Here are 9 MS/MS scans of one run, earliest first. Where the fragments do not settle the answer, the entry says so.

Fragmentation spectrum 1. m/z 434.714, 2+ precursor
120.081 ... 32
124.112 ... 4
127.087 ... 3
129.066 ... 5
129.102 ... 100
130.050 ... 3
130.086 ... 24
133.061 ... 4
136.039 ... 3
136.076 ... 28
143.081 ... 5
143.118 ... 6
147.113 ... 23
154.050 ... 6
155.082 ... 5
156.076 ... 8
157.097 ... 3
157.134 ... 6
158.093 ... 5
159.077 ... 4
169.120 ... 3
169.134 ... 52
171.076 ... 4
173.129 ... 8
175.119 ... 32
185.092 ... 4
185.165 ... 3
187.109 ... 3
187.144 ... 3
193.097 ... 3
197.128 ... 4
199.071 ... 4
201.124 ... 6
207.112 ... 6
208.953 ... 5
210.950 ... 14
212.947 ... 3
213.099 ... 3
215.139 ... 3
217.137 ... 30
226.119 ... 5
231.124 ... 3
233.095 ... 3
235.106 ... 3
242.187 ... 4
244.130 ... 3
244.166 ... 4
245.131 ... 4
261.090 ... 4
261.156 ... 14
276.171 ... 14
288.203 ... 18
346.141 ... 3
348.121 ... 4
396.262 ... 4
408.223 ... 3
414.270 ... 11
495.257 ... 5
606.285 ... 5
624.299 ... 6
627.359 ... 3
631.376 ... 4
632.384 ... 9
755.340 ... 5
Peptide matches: {"IMESFKN": "95%"}
Chemical formula: C38H61N9O12S
Precursor neutral mass: 867.413 Da
Peptide ends: one end was not made by the enzyme
Fragment matches: y1 = 133.061, y2 = 261.156, y3 = 408.223, y4 = 495.257, y5 = 624.299, y6 = 755.340, b2 = 245.131, y2-NH3 = 244.130, y5-H2O = 606.285, a2 = 217.137, imm(F) = 120.081

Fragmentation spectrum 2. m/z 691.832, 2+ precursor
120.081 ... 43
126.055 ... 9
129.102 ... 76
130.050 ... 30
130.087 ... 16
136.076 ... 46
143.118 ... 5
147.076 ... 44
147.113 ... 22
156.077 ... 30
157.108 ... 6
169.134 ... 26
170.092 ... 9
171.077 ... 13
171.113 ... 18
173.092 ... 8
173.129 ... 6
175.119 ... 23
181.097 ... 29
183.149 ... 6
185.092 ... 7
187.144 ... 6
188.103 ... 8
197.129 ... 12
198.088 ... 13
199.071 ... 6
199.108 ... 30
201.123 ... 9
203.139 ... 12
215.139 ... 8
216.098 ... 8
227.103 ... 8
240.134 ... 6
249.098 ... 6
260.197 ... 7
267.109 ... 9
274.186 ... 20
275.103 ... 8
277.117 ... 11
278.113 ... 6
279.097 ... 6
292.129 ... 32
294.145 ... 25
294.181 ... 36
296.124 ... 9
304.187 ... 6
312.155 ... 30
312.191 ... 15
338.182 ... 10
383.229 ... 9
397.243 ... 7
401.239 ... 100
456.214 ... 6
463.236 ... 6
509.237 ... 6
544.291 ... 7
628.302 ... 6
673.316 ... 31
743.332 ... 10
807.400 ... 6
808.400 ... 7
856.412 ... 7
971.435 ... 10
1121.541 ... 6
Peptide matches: {"QSPVDIDTATAQH": "90%"}
Chemical formula: C57H91N17O23
Precursor neutral mass: 1381.649 Da
Peptide ends: one end was not made by the enzyme
Fragment matches: y1 = 156.077, y4 = 456.214, y6 = 628.302, y7 = 743.332, y9 = 971.435, b2 = 216.098, b8 = 856.412, y2-NH3 = 267.109, b2-H2O = 198.088, b2-NH3 = 199.071, b3-NH3 = 296.124, b5-H2O = 509.237, a2 = 188.103

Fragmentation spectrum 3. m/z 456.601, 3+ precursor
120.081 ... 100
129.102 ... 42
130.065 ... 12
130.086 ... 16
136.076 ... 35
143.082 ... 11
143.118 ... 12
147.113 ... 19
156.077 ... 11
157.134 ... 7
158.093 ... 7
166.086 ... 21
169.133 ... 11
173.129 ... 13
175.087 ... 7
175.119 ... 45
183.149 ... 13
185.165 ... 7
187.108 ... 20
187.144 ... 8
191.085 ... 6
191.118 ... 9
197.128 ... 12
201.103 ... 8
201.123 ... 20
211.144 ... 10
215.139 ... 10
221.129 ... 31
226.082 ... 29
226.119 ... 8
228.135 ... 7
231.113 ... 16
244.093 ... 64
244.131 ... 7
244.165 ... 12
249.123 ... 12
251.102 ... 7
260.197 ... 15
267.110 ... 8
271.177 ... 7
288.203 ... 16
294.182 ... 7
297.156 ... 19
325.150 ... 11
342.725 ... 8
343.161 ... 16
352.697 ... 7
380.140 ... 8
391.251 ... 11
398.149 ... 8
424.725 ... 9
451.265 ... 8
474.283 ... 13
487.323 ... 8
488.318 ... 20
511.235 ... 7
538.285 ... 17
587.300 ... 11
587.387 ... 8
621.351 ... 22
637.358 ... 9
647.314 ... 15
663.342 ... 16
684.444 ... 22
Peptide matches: {"KDETIPPVSLLR": "99%"}
Chemical formula: C61H106N16O19
Protein: Acyl-coenzyme A thioesterase 2, mitochondrial (Acot2, Q9QYR9)
Precursor neutral mass: 1366.781 Da
Peptide ends: one end was not made by the enzyme
Fragment matches: y1 = 175.119, y2 = 288.203, y4 = 488.318, y5 = 587.387, y6 = 684.444, y6++ = 342.725, y7++ = 391.251, b2 = 244.131, b5 = 587.300, y1-NH3 = 158.093, y2-NH3 = 271.177, b2-H2O = 226.119

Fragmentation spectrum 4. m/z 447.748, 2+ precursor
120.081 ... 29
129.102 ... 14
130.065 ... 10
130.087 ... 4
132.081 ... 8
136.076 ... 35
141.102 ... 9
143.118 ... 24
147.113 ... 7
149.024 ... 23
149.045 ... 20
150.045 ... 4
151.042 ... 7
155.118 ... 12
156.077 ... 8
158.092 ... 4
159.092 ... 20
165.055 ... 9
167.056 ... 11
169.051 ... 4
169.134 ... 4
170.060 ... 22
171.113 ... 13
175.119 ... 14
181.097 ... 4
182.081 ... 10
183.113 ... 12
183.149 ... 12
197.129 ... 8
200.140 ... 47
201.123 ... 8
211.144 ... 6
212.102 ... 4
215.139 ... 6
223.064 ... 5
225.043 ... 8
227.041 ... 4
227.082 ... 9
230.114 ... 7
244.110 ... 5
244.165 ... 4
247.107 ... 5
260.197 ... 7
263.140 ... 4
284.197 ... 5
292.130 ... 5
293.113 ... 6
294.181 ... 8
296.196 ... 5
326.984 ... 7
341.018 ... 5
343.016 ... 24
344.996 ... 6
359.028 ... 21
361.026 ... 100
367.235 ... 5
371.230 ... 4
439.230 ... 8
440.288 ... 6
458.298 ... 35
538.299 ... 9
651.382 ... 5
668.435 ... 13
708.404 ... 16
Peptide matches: {"WGLVTYR": "85%"}
Chemical formula: C43H63N11O10
Precursor neutral mass: 893.481 Da
Peptide ends: one end was not made by the enzyme
Fragment matches: y1 = 175.119, y3 = 439.230, y4 = 538.299, y5 = 651.382, y6 = 708.404, b2 = 244.110, y1-NH3 = 158.092, imm(Y) = 136.076, imm(W) = 159.092

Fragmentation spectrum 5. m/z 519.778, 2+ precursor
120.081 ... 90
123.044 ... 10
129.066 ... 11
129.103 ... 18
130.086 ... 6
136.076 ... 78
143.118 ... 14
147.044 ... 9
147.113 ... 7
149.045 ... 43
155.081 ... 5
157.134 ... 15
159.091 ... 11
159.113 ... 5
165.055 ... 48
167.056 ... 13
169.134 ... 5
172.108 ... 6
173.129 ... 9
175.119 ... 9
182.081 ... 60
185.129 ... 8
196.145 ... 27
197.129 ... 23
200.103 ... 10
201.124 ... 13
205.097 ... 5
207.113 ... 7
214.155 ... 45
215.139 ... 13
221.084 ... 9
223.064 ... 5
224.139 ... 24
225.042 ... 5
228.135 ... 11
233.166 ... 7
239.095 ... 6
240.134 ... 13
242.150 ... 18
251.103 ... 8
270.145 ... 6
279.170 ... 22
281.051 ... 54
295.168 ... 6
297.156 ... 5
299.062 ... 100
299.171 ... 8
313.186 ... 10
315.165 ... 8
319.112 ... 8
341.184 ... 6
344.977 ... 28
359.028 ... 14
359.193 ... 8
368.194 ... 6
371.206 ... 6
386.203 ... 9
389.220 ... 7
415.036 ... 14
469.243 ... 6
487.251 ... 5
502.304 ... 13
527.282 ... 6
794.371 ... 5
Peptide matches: {"GSITSVQAIY": "75%"}
Precursor neutral mass: 1037.541 Da
Fragment matches: y1 = 182.081, y2 = 295.168, b4 = 359.193, b3-H2O = 240.134, b4-H2O = 341.184, b6-H2O = 527.282, imm(Y) = 136.076

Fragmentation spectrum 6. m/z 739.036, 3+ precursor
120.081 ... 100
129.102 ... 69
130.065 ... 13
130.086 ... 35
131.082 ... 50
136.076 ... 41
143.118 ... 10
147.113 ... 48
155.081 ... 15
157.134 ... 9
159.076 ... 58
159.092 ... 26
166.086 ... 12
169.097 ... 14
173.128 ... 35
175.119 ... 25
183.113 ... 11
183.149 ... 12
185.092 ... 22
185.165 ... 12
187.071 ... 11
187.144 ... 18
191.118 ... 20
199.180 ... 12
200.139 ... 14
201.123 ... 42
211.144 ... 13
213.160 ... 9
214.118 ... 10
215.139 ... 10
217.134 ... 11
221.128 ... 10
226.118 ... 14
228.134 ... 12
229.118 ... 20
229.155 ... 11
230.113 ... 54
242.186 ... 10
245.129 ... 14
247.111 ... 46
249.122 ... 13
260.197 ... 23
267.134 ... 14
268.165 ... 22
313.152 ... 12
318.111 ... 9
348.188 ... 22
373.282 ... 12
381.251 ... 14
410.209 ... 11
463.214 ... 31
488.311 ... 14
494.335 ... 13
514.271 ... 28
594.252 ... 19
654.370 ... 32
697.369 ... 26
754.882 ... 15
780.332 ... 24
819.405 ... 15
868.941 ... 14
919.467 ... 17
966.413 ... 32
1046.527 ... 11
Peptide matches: {"SAAFTVEN(+0.98)GSTIRFEDDLIK selected as M+1": "85%"}
Chemical formula: C97H152N24O35
Protein: Kynurenine/alpha-aminoadipate aminotransferase, mitochondrial (Aadat, Q9WVM8)
Precursor neutral mass: 2214.086 Da (M+1 peak)
Fragment matches: y1 = 147.113, y2 = 260.197, y3 = 373.282, y3++ = 187.144, y4 = 488.311, y12++ = 697.369, y13++ = 754.882, y14++ = 819.405, y15++ = 868.941, y16++ = 919.467, b2 = 159.076, b3 = 230.113, y1-H2O = 129.102, y1-NH3 = 130.086, y2-H2O = 242.186, a2 = 131.082, imm(F) = 120.081

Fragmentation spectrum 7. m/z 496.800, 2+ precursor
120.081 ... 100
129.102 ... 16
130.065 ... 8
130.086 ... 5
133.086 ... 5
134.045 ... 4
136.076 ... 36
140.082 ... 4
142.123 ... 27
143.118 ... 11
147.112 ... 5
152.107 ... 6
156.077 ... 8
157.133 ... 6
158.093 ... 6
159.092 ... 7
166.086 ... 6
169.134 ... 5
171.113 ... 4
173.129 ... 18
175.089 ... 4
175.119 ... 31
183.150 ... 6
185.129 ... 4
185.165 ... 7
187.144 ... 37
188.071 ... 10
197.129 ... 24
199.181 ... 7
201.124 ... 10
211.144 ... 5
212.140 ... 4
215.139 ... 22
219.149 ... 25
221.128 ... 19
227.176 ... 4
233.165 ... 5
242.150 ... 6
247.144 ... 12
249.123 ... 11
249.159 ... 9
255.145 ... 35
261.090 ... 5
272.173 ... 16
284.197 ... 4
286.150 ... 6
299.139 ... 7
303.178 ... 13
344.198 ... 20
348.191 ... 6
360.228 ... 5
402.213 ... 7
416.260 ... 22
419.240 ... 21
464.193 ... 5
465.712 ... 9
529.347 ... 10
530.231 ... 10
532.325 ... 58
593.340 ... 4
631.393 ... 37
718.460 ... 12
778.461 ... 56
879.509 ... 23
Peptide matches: {"ITFVLFPR": "99%"}
Chemical formula: C50H77N11O10
Protein: Actin-related protein 2/3 complex subunit 2 (Arpc2, Q9CVB6)
Precursor neutral mass: 991.585 Da
Peptide ends: one end was not made by the enzyme
Fragment matches: y1 = 175.119, y2 = 272.173, y3 = 419.240, y4 = 532.325, y5 = 631.393, y6 = 778.461, y7 = 879.509, b2 = 215.139, y1-NH3 = 158.093, y2-NH3 = 255.145, y3-NH3 = 402.213, b2-H2O = 197.129, b3-H2O = 344.198, a2 = 187.144, internal FV-CO = 219.149, internal TF-CO = 221.128, internal FV = 247.144, internal TF = 249.123, internal TFV = 348.191, internal FVL = 360.228, imm(F) = 120.081

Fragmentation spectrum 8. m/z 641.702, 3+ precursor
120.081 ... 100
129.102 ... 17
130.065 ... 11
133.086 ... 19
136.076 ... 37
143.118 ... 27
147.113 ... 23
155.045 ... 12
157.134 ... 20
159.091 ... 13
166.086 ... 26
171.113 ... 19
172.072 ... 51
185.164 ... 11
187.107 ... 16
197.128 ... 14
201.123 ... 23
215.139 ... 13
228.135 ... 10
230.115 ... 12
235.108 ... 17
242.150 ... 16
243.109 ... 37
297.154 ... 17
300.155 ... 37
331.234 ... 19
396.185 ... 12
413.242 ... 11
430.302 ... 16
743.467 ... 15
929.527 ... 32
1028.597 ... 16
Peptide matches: {"GNAVAAIAGGLVDAEALVALK": "90%"}
Chemical formula: C85H147N23O27
Protein: NADH-ubiquinone oxidoreductase 75 kDa subunit, mitochondrial (Ndufs1, Q91VD9)
Precursor neutral mass: 1922.084 Da
Peptide ends: one end was not made by the enzyme
Fragment matches: y1 = 147.113, y3 = 331.234, y4 = 430.302, y7 = 743.467, y9 = 929.527, y10 = 1028.597, b2 = 172.072, b3 = 243.109, y1-H2O = 129.102, b2-NH3 = 155.045, b5-NH3 = 396.185, internal GGL = 228.135, internal AVA = 242.150, internal EALV = 413.242

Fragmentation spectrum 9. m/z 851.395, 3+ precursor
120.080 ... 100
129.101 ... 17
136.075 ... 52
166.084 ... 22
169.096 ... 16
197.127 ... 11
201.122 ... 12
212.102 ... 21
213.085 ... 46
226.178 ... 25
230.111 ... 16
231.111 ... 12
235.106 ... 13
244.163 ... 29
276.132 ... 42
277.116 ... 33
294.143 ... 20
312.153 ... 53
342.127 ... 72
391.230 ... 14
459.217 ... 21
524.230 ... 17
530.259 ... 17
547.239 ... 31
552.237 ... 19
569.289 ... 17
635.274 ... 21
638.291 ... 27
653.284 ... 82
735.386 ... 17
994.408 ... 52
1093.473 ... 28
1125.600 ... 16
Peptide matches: {"HGEEVTPEDVLSAAMYPDVFAQF": "90%"}
Chemical formula: C115H166N26O38S
Precursor neutral mass: 2551.163 Da
Peptide ends: one end was not made by the enzyme
Fragment matches: y1 = 166.084, y2 = 294.143, b5 = 552.237, b6 = 653.284, b9 = 994.408, b10 = 1093.473, b10++ = 547.239, y2-H2O = 276.132, y2-NH3 = 277.116, b6-H2O = 635.274, b12-H2O++ = 638.291, internal VT = 201.122, internal SAA-H2O = 212.102, internal PD = 213.085, internal SAA = 230.111, internal PDV = 312.153, internal PED = 342.127, internal PDVFA = 530.259, imm(F) = 120.080, imm(Y) = 136.075

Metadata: The sample was taken from Mus musculus. Recorded for this sample: material: kidney mitochondrial membranes; genotype: Ndufs4 knockout (-/-); health: Leigh syndrome model; time: age 4-5 weeks. Proteolysis was carried out with trypsin. The fragmentation method was HCD, and the measurements were made on Q Exactive HF.